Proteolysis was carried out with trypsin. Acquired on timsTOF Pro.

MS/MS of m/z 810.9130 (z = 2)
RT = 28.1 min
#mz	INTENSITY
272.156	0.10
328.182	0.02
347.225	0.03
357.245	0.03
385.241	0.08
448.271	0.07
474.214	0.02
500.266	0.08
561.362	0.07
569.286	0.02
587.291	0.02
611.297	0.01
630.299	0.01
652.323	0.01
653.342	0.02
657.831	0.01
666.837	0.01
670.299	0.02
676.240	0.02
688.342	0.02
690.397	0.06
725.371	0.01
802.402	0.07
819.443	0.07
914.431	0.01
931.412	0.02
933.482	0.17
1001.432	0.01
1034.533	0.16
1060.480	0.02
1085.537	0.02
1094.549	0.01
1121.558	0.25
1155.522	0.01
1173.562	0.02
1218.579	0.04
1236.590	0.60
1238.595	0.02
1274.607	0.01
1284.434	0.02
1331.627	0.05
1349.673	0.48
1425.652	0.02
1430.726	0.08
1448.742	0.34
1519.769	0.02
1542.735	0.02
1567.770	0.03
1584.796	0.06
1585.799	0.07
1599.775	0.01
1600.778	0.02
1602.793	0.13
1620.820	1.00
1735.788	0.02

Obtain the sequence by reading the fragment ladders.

The precursor m/z of 810.9130 at charge 2+ translates to a neutral mass of 1619.811 Da.

The y-ion series, read from the C-terminus, with a start of 19.018 (water plus a proton):
y ion 347.225: +328.207 = a stretch of undetermined residues
y ion 448.271: +101.046 = T
y ion 561.362: +113.091 = L/I
y ion 690.397: +129.035 = E
y ion 819.443: +129.046 = E
y ion 933.482: +114.039 = N
y ion 1034.533: +101.051 = T
y ion 1121.558: +87.025 = S
y ion 1236.590: +115.032 = D
y ion 1349.673: +113.083 = L/I
y ion 1448.742: +99.069 = V
y ion 1519.769: +71.027 = A
Interval from the last y ion to the full peptide (MH+): 101.05 = T

Beginning at a proton (1.007), read the b ions from the N-terminus:
b ion 272.156: +271.149 = a stretch of undetermined residues
b ion 385.241: +113.085 = L/I
b ion 500.266: +115.025 = D
b ion 587.291: +87.025 = S
b ion 688.342: +101.051 = T
b ion 802.402: +114.060 = N
b ion 1060.480: +258.078 = maybe E + E
b ion 1173.562: +113.082 = L/I
b ion 1274.607: +101.045 = T
MH+ minus water minus the last b ion: 328.20 = a stretch of undetermined residues

Together the steps give TAVLDSTNEELT(328.207 Da), with each open stretch written as its mass. Each L may be isoleucine.

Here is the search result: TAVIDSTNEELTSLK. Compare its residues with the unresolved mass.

Gap 328.207 -> SLK (328.211)
The peptide's calculated mass is 1619.825 Da.

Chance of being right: 0.99
Explained peaks:
272.16 → b3
328.18 → int VID
347.23 → y3
357.25 → a4
385.24 → b4
448.27 → y4
500.27 → b5
561.36 → y5
569.29 → b6-H2O
587.29 → b6
666.84 → y12-NH3 2+
688.34 → b7
690.40 → y6
802.40 → b8
819.44 → y7
933.48 → y8
1034.53 → y9
1060.48 → b10
1121.56 → y10
1173.56 → b11
1218.58 → y11-H2O
1236.59 → y11
1274.61 → b12
1349.67 → y12
1430.73 → y13-H2O
1448.74 → y13
1519.77 → y14
1620.82 → parent